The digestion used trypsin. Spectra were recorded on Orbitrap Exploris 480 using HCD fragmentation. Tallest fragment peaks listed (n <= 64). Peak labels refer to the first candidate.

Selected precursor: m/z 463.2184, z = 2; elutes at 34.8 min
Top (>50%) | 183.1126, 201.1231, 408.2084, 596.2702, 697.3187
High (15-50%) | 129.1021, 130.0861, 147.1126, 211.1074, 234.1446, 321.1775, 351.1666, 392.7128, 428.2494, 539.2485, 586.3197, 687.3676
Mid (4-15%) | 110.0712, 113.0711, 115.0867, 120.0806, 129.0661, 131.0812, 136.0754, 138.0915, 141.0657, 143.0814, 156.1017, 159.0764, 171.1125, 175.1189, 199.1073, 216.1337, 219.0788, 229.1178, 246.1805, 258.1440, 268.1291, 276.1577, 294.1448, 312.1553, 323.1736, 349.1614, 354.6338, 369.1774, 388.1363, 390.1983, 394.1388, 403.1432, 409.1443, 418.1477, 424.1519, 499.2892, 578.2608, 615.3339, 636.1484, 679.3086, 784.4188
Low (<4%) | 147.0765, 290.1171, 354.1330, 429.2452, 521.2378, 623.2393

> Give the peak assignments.
147.11 [y1], 234.14 [y2], 321.18 [y3], 408.21 [y4], 539.25 [y5], 596.27 [y6], 697.32 [y7], 349.16 [y7++], 229.12 [b2], 129.10 [y1-H2O], 130.09 [y1-NH3], 216.13 [y2-H2O], 390.20 [y4-H2O], 521.24 [y5-H2O], 578.26 [y6-H2O], 679.31 [y7-H2O], 211.11 [b2-H2O], 312.16 [b3-H2O], 369.18 [b4-H2O], 201.12 [a2], 131.08 [internal TG-CO], 141.07 [internal TG-H2O], 159.08 [internal TG], 219.08 [internal MS], 258.14 [internal VTG], 290.12 [internal TGM]

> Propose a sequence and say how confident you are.
EVTGMSSSK
Match confidence: very strong, 99%
Likely co-fragmented peptide: AAPTSAPPSK [z=2] - 143.08 [b2], 428.25 [y4], 499.29 [y5], 586.32 [y6], 687.37 [y7], 784.42 [y8]